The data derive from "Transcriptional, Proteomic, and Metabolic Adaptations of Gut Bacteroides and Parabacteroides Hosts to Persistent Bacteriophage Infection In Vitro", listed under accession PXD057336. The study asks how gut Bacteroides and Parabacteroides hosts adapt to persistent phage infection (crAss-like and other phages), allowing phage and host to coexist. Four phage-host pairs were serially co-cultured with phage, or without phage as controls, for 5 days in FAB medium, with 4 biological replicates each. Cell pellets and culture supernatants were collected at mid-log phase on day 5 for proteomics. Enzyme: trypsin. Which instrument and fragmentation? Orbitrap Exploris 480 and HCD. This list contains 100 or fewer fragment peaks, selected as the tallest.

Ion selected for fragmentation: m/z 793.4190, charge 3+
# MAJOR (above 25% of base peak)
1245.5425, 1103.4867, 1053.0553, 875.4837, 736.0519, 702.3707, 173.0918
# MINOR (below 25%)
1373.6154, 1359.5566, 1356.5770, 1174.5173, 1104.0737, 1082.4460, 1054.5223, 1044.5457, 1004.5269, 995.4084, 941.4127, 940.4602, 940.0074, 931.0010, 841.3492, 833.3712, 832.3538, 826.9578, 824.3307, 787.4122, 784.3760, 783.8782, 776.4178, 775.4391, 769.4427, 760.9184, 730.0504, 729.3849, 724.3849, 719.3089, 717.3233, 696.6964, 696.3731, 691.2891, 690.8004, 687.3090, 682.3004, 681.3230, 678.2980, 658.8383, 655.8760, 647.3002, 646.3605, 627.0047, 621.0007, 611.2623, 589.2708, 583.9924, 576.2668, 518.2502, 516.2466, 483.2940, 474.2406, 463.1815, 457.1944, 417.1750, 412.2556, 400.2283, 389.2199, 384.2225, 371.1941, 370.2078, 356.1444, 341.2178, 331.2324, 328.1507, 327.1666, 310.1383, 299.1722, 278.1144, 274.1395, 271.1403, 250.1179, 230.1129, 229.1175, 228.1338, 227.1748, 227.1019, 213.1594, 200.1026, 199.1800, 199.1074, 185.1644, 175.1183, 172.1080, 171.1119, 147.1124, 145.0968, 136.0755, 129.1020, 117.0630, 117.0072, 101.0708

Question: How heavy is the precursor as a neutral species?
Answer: From (m/z − 1.00728) × 3 we get 2377.235 Da.

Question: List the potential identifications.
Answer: TATPEEPDQVVIKGVREEGPAR, probability 99%

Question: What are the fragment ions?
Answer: y1 (175.1183) | y3 2+ (172.1080) | y4 (400.2283) | y12 2+ (655.8760) | y14 2+ (769.4427) | y15 2+ (826.9578) | y16 2+ (875.4837) | y17 2+ (940.0074) | y18 2+ (1004.5269) | y19 2+ (1053.0553) | y19 3+ (702.3707) | y20 3+ (736.0519) | b2 (173.0918) | b3 (274.1395) | b4 (371.1941) | b8 (841.3492) | y17-H2O 2+ (931.0010) | y19-NH3 2+ (1044.5457) | b6-H2O (611.2623) | a2 (145.0968) | parent-H2O 3+ (787.4122) | int(TPE-H2O) (310.1383) | int(TPE) (328.1507) | int(PEE) (356.1444) | int(TPEE) (457.1944) | immonium Q (101.0708)